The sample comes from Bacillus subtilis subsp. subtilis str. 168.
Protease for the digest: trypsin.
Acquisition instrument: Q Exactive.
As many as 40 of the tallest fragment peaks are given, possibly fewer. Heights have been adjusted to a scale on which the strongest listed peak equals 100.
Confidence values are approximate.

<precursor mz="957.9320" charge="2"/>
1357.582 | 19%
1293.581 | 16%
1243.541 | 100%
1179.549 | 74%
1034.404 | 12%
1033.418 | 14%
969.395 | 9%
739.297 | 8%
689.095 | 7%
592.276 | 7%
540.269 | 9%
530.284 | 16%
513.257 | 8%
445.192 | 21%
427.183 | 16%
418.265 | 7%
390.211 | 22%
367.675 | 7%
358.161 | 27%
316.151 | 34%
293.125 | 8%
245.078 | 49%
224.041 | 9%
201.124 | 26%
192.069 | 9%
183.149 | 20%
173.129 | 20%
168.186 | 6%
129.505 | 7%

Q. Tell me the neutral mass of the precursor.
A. Computed: 1913.849 Da. Method: (m/z − 1.00728) × 2.

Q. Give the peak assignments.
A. 390.211 y_4, 592.276 y_6 +SD, 739.297 y_7 +M[Oxidation], 1033.418 y_9 +YM, 1243.541 y_11 +PI, 1357.582 y_12 +N, 201.124 b_2 +SL, 316.151 b_3 +D, 445.192 b_4 +E, 1179.549 y_11-CH4SO, 427.183 b_4-H2O, 540.269 b_5-H2O, 173.129 a_2, 245.078 internal-DE, 358.161 internal-LDE

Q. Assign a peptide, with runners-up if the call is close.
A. SLDELNPIYMM[Oxidation]SDSGAR
Estimated confidence: highly likely, 85%
Could also be: SLDELNPIYM[Oxidation]MSDSGAR (less likely, 15%)

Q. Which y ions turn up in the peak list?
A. y4, y6, y7, y9, y11 and y12.

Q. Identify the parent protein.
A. DNA-directed RNA polymerase subunit beta' (rpoC, P37871), residues 719 to 735.